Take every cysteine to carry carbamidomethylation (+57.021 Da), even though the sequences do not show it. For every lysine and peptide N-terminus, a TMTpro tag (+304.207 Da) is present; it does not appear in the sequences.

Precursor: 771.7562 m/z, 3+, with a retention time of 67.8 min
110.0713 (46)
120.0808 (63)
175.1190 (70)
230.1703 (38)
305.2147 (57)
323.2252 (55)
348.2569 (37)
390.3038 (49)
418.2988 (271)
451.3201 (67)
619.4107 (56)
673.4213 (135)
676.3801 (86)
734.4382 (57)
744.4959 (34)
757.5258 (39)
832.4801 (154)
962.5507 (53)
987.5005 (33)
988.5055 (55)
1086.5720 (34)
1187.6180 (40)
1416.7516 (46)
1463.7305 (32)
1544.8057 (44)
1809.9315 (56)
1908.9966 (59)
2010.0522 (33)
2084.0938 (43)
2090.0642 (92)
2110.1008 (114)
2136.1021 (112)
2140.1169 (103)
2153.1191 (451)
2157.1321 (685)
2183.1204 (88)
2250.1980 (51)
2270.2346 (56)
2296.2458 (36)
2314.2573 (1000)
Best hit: TVGATVEFTVGDRPVTGFR
How sure: 0.90
Mods: only the fixed ones; Error: +0.8 ppm; Matched intensity: 15%; Cleavages seen: 5 of 18; Observed mass: 2312.247 Da; Order not fixed by the main ion series: T1-T5, V6-E7, F8-D12, P14-F18
Assignments:
- immonium F, 120.0808
- y1, 175.1190
- intact tag, 305.2147
- y6, 676.3801
- b5, 734.4382
- y7, 832.4801
- b7, 962.5507
- y9-NH3, 987.5005
- y10-NH3, 1086.5720
- y11-NH3, 1187.6180
- y13-NH3, 1463.7305

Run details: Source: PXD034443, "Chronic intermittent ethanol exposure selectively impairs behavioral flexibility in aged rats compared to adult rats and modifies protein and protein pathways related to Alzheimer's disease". organism=Rattus norvegicus. Experimental condition: material: hippocampus; time: aged (70 weeks old at start); tmt mix: ethanol gavage and water gavage rats; fraction: 4. Protease used: trypsin. MS instrument: Q Exactive HF.